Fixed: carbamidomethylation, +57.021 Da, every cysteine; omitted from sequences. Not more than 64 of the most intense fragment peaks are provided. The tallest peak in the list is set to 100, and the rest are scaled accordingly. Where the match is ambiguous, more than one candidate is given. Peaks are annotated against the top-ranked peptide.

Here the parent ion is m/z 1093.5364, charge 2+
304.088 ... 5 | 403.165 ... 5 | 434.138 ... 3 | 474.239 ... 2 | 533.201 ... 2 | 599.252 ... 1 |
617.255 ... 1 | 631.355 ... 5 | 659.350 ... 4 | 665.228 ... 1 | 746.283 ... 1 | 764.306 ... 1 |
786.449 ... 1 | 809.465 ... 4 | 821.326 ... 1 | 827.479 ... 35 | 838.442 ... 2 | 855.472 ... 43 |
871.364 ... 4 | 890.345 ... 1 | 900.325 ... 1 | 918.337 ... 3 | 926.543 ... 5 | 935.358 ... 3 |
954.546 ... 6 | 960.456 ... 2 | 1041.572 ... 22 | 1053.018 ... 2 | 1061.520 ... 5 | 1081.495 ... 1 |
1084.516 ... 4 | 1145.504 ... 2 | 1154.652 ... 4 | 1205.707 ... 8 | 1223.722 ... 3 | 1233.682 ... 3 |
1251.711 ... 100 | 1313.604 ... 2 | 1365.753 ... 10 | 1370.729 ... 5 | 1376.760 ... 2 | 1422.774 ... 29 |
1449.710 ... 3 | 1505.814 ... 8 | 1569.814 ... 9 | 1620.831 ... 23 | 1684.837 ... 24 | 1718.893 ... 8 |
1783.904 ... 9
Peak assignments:
  1251.71 y13
  855.47 y9
  1422.77 y15
  1684.84 y17
  1620.83 y17-CH4SO
  1041.57 y11
  1365.75 y14
  1569.81 y16
  1783.90 y18
  1505.81 y16-CH4SO
  954.55 y10
  403.17 b4
  1154.65 y12
  659.35 y7
  1084.52 p-H2O++
  871.36 b9-CH4SO
  918.34 b9-NH3
  935.36 b9
  434.14 internal-DM(+15.99)GN
  1233.68 y13-H2O
  1145.50 b11
  1313.60 b13-H2O
  838.44 y9-NH3
  599.25 b6-H2O
  617.26 b6
  764.31 b7
  1081.50 b11-CH4SO
  746.28 b7-H2O
  821.33 b8
Possible sequences:
  GMDVVDM(+15.99)GNPLSVPVGGAT(+27.99)LGR, 0.50
  GMDVVDM(+15.99)GNPLS(+27.99)VPVGGATLGR, 0.10
  another sequence or form, 0.40
Measured neutral mass: 2185.058 Da

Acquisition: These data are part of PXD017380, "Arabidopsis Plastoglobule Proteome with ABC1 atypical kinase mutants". The sample is from Arabidopsis thaliana. Sample conditions: strain: Col-0; time: 2.5 weeks growth; medium: soil, 16 hour photoperiod. The proteins had been digested by trypsin. Measurements were performed with Q Exactive as the instrument.